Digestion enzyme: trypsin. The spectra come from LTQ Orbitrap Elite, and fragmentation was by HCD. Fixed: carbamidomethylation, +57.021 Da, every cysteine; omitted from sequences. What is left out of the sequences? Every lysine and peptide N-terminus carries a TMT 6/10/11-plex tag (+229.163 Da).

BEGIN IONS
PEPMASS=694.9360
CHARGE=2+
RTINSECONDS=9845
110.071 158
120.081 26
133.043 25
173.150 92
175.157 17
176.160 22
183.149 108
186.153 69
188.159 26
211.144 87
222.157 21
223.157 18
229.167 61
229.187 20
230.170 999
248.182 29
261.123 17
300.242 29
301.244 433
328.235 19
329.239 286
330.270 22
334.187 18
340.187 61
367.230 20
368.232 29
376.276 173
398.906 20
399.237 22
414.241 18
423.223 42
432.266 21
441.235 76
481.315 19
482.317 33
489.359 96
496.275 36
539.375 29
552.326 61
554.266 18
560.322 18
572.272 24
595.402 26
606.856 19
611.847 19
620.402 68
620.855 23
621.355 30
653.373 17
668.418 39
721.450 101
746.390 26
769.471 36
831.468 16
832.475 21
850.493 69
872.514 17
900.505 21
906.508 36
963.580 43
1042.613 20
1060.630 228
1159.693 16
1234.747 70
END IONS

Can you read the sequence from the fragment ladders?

For precursor m/z 694.9360 and charge 2+: neutral mass 1387.857 Da.

Take water plus a proton (19.018) as the start and read the y series from the C-terminus:
y1 376.276: +357.258 = K(+229.16)
y2 489.359: +113.083 = L/I
y3 620.402: +131.043 = M
y4 721.450: +101.048 = T
y5 850.493: +129.043 = E
y6 963.580: +113.087 = L/I
y7 1060.630: +97.050 = P
Difference between MH+ and the last y ion: 328.23 = V with the terminal +229.16

Reading from the N-terminal end, the b series starts at a proton (1.007):
b1 329.239: +328.232 = V with the terminal +229.16
b3 539.375: +210.136 = possibly L/I + P
b4 668.418: +129.043 = E
b5 769.471: +101.053 = T
b6 900.505: +131.034 = M
Subtract the last b ion from the whole peptide (MH+, less water): 470.35 = possibly K(+229.16) + L/I

The matching sequence is VPLETMIK, which has a calculated mass of 1387.851 Da. The ladders do not distinguish L from I.

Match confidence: 0.99
What each peak is: 376.276 -> y1 | 489.359 -> y2 | 620.402 -> y3 | 721.450 -> y4 | 850.493 -> y5 | 963.580 -> y6 | 1060.630 -> y7 | 329.239 -> b1 | 539.375 -> b3 | 668.418 -> b4 | 769.471 -> b5 | 900.505 -> b6 | 832.475 -> y5-H2O | 1042.613 -> y7-H2O | 301.244 -> a1 | 872.514 -> a6 | 340.187 -> internal PLE | 441.235 -> internal PLET | 572.272 -> internal PLETM | 230.170 -> whole tag